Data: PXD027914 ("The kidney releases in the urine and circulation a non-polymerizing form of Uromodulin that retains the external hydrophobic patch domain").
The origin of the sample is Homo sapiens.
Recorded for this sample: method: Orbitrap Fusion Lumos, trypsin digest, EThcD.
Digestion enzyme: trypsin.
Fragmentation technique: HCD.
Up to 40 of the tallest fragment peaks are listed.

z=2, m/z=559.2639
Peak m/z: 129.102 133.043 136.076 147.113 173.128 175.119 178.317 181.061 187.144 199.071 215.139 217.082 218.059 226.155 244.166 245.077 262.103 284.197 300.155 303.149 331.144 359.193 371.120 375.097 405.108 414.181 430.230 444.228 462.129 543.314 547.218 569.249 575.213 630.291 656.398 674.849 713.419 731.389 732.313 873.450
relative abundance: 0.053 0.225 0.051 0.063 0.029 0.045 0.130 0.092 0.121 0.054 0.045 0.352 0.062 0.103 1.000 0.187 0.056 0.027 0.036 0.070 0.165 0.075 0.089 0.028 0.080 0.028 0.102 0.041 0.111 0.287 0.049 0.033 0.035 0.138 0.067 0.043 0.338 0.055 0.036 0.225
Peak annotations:
147.113 → y1 +K
244.166 → y2 +P
359.193 → y3 +D
430.230 → y4 +A
543.314 → y5 +L
656.398 → y6 +I
713.419 → y7 +G
873.450 → y8 +C[Carbamidomethyl]
245.077 → b2 +N[Deamidated]E
405.108 → b3 +C[Carbamidomethyl]
462.129 → b4 +G
575.213 → b5 +I
129.102 → y1-H2O
226.155 → y2-H2O
217.082 → a2
547.218 → a5
218.059 → int(C[Carbamidomethyl]G)
284.197 → int(GIL)
300.155 → int(LAD)
331.144 → int(C[Carbamidomethyl]GI)
444.228 → int(C[Carbamidomethyl]GIL)
133.043 → immonium C(cam)
Possible sequences:
  N[Deamidated]EC[Carbamidomethyl]GILADPK	0.98
PTMs: deamidation on N1 and carbamidomethylation on C3
Error: +1.0 ppm
Share of listed intensity explained: 76%
Protein: IgGFc-binding protein (FCGBP, Q9Y6R7)
Protein's organism: Homo sapiens
Residues whose order the peaks leave open: N1-E2